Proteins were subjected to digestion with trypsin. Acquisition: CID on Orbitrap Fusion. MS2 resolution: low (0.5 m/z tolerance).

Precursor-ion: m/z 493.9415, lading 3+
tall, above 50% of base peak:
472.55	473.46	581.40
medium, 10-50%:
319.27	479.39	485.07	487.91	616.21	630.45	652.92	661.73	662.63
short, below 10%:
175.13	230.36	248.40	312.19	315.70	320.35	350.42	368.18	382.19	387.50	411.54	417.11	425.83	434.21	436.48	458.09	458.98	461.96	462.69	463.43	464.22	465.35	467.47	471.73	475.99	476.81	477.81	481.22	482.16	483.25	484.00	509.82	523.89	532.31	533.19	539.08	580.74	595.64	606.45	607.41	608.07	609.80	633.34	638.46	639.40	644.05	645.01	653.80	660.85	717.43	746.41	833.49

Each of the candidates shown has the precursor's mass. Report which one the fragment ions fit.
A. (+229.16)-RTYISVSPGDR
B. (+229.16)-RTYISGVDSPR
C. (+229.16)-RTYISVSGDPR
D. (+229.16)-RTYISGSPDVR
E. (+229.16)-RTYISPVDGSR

E; (+229.16)-RTYISPVDGSR.

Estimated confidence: 99%
Peak assignments: 175.13 [y1]; 319.27 [y3]; 425.83 [b5^2+]; 434.21 [y4]; 487.91 [parent-H2O^3+]; 533.19 [y5]; 581.40 [b8^2+]; 630.45 [y6]; 717.43 [y7]